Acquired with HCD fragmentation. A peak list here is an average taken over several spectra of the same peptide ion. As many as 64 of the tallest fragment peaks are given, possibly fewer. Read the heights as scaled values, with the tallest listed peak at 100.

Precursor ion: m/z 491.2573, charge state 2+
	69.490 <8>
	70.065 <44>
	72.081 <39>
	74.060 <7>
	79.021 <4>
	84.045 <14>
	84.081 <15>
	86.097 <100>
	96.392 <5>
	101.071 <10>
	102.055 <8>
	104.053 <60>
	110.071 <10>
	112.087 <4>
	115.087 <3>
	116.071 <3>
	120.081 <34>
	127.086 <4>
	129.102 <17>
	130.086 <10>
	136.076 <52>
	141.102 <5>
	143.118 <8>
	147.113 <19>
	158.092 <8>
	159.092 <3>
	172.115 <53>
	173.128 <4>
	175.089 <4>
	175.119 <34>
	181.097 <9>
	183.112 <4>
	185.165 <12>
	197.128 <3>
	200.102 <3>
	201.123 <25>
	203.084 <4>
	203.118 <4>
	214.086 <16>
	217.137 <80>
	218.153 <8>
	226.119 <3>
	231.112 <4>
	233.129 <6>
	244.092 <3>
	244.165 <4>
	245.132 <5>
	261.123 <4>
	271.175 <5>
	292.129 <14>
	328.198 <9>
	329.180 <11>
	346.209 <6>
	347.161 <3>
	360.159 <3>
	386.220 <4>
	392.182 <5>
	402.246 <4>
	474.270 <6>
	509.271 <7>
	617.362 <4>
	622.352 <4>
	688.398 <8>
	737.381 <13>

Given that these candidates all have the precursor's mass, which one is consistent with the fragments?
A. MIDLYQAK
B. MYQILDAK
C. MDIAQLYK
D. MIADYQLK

Answer: A

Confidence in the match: 99%
Matched peaks: y(1) 147.113, y(2) 218.153, y(3) 346.209, y(4) 509.271, y(5) 622.352, y(6) 737.381, b(2) 245.132, b(3) 360.159, y(1)-H2O 129.102, y(1)-NH3 130.086, y(2)-NH3 201.123, y(3)-H2O 328.198, y(3)-NH3 329.180, a(2) 217.137, QA internal 200.102, YQ internal 292.129, DLY internal 392.182, immonium Q-NH3 84.045, immonium K-NH3 84.081, immonium L/I 86.097, immonium Q 101.071, immonium M 104.053, immonium Y 136.076